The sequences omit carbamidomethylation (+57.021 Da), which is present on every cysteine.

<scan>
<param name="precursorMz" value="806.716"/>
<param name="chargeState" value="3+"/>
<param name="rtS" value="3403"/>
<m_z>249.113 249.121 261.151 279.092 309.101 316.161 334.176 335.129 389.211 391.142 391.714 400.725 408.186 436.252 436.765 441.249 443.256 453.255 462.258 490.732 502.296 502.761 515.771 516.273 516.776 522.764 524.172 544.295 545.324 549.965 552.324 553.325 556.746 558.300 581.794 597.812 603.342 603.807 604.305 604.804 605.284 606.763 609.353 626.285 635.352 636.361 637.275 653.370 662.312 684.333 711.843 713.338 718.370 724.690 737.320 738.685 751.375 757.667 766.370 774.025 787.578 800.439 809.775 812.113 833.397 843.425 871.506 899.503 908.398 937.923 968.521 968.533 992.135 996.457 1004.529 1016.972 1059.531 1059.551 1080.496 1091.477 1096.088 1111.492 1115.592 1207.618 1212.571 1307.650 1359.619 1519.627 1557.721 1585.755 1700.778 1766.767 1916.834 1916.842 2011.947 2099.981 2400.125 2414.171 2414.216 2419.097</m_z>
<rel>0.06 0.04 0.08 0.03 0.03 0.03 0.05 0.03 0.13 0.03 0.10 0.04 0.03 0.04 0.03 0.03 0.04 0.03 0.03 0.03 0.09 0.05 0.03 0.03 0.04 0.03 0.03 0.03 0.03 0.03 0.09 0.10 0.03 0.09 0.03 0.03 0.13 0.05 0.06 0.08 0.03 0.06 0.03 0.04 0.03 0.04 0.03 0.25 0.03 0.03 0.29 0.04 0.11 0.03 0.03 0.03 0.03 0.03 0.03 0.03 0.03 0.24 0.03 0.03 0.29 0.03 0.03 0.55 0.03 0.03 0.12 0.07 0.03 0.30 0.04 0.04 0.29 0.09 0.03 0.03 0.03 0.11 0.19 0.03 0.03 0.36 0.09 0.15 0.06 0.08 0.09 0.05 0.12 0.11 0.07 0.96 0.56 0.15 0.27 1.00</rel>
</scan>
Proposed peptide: ARPQVTFVCFTDYDDTIQNK (confident)
Mods: only the fixed ones
Calculated monoisotopic mass: 2417.1322 Da
Explained intensity: 44%
Cleavages seen: 15 of 19
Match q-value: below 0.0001
Precursor neutral mass: 2417.126 Da
Order not shown by the fragments: A1-Q4, N19-K20
Fragment assignments:
261.151 y_2
389.211 y_3
502.296 y_4
603.342 y_5
718.370 y_6
833.397 y_7
996.457 y_8
1111.492 y_9
606.763 y_10 2+
1359.619 y_11
1519.627 y_12
453.255 b_4
552.324 b_5
653.370 b_6
800.439 b_7
400.725 b_7 2+
899.503 b_8
1059.531 b_9
603.807 b_10 2+
1307.650 b_11
711.843 b_12 2+
1585.755 b_13
1700.778 b_14
908.398 b_15 2+
1916.842 b_16
635.352 b_6-H2O
391.714 b_7-H2O 2+
441.249 b_8-H2O 2+
871.506 a_8
249.121 TF internal
604.305 b_10 2+ iso1
604.804 b_10 2+ iso2

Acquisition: Protein cleavage by trypsin.